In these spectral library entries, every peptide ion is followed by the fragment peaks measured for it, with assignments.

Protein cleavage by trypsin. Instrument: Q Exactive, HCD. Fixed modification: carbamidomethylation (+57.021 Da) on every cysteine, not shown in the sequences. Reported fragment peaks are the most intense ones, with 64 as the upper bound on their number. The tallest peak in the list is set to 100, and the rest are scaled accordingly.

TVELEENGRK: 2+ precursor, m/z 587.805
[101.071]=5 / [102.056]=4 <E immonium> / [108.272]=3
[128.107]=3 / [129.103]=7 <y1-H2O> / [130.087]=2 <y1-NH3>
[147.113]=5 <y1> / [155.118]=2 / [173.129]=100 <a2>
[175.119]=10 / [183.113]=2 <b2-H2O> / [185.129]=2
[197.129]=3 / [201.124]=43 <b2> / [215.139]=7 <EL-CO internal>
[225.124]=3 <EL-H2O internal> / [226.119]=2 / [229.118]=3 <VE internal>
[230.113]=3 / [243.134]=4 <EL internal> / [244.164]=3
[248.161]=2 / [270.145]=2 / [274.188]=10
[288.204]=14 / [302.169]=2 / [312.157]=2 <b3-H2O>
[314.170]=2 / [330.166]=21 <b3> / [341.183]=2
[360.236]=3 <y3> / [361.139]=4 / [366.688]=2 <y6^2>
[411.193]=5 / [414.184]=2 / [423.229]=6 <y7^2>
[443.251]=2 <b4> / [470.239]=1 / [472.290]=5
[474.225]=10 / [474.283]=8 <y4> / [478.744]=15 <y8-H2O^2>
[484.213]=1 / [487.750]=18 <y8^2> / [537.284]=6 <y9^2>
[569.298]=2 / [570.337]=4 / [571.314]=2
[578.803]=3 <precursor-H2O^2> / [585.314]=2 <y5-H2O> / [603.322]=17 <y5>
[714.358]=2 <y6-H2O> / [715.343]=3 <y6-NH3> / [717.357]=3
[727.380]=1 / [732.364]=34 <y6> / [828.404]=5
[842.402]=2 / [845.449]=32 <y7> / [846.436]=13
[847.394]=2 / [956.480]=10 <y8-H2O> / [974.491]=65 <y8>
[1046.522]=2
Confidence: 99%